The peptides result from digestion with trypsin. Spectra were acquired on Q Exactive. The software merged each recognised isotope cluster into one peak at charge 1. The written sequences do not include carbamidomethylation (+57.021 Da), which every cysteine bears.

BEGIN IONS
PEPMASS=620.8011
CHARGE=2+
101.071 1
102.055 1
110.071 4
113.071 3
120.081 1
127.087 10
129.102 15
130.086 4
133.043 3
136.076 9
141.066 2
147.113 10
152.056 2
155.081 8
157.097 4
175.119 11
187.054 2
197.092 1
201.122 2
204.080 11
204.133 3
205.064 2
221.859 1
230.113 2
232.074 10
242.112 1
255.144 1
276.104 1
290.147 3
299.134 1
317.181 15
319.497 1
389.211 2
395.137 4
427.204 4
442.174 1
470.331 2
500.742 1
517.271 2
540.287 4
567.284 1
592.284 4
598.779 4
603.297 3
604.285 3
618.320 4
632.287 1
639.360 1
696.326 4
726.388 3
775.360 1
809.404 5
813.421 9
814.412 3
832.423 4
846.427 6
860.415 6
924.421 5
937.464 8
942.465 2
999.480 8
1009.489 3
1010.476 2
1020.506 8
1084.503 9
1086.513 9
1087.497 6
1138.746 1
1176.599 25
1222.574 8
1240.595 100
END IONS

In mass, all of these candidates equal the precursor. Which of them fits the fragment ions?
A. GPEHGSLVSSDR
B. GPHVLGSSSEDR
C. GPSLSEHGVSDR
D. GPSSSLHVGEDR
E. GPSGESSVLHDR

E
Compare the matched b and y ions: 5 for A, 5 for B, 7 for C, 7 for D and 14 for E.

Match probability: 0.99
Marked peaks:
175.12 → y1
290.15 → y2
427.20 → y3
540.29 → y4
639.36 → y5
726.39 → y6
813.42 → y7
942.47 → y8
999.48 → y9
1086.51 → y10
592.28 → y11^2
155.08 → b2
242.11 → b3
299.13 → b4
127.09 → a2
1240.60 → precursor
102.06 → imm E
110.07 → imm H